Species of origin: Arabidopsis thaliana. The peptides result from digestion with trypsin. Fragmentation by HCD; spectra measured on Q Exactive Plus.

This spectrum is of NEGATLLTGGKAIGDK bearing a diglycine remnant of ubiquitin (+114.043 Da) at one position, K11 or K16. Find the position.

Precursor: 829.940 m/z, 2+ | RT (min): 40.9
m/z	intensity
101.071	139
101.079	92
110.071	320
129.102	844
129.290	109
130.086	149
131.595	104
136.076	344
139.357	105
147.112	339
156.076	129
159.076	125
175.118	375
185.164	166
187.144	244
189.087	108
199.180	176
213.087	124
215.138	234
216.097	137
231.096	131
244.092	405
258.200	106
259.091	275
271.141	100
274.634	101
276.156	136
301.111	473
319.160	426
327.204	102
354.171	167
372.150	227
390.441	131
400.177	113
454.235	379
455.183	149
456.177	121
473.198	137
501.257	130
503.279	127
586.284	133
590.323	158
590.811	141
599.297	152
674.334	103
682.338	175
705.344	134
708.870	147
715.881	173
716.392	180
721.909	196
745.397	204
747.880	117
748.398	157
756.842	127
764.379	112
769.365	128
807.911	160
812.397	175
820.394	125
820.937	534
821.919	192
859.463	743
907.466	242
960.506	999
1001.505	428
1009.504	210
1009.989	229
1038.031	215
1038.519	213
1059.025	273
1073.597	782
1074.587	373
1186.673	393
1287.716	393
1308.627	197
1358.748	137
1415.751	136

site: K11 | peptide: NEGATLLTGGK(+114.04)AIGDK. The ions y1 at 147.112, y3 at 319.160 and y5 at 503.279 fit K11 and not K16.

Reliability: 0.99
Annotated peaks: 147.112 -> y1, 319.160 -> y3, 503.279 -> y5, 859.463 -> y8, 960.506 -> y9, 1073.597 -> y10, 1186.673 -> y11, 1287.716 -> y12, 1358.748 -> y13, 244.092 -> b2, 301.111 -> b3, 372.150 -> b4, 473.198 -> b5, 586.284 -> b6, 129.102 -> y1-H2O, 130.086 -> y1-NH3, 455.183 -> b5-H2O, 456.177 -> b5-NH3, 682.338 -> b7-NH3, 747.880 -> b15-H2O^2, 216.097 -> a2, 820.937 -> prec-H2O^2